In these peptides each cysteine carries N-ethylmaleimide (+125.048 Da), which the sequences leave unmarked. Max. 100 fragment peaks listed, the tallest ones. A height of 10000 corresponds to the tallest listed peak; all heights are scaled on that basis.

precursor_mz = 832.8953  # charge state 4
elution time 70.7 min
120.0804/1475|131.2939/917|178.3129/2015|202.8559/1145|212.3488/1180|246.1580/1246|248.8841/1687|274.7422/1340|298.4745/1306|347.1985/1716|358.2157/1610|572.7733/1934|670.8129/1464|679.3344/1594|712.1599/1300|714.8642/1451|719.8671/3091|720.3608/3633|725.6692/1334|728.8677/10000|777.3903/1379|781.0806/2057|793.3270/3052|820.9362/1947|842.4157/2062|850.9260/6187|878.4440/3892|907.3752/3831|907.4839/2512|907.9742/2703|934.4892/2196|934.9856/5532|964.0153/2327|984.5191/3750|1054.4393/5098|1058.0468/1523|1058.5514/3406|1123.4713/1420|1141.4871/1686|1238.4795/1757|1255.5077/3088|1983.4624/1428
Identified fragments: 246.16 y2 +AR; 347.20 y3 +T; 793.33 y7; 907.38 y8 +N; 1054.44 y9 +F; 1141.49 y10 +S; 1255.51 y11 +N; 572.77 b10++; 679.33 b12++ +VN; 728.87 b13++ +V; 777.39 b14++ +P; 850.93 b15++ +F; 907.48 b16++ +I; 964.02 b17++ +L; 1123.47 y10-H2O; 1238.48 y11-NH3; 670.81 b12-NH3++; 719.87 b13-H2O++; 720.36 b13-NH3++; 842.42 b15-NH3++; 120.08 immonium F
Ranking:
1. QIEHLNSAHNVNVPFILM(+15.99)NSFNTDDDTAR | secure, 99%
Modifications: oxidation on M18
Error: -1.7 ppm
Share of listed intensity explained: 58%
Backbone bonds with an ion: 14 of 28
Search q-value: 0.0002
Measured neutral mass: 3327.552 Da

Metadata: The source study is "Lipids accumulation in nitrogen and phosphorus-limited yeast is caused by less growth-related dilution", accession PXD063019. Organisms in this study: Yarrowia lipolytica and Rhodotorula toruloides. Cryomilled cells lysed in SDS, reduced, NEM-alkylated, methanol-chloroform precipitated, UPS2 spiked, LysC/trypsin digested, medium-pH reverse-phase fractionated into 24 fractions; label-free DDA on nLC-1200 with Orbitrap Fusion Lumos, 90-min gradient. Sample conditions: strain: IFO0880; material: cells; method: label-free data-dependent acquisition, Orbitrap Fusion Lumos. The proteins underwent trypsin digestion. Fragmentation used: HCD.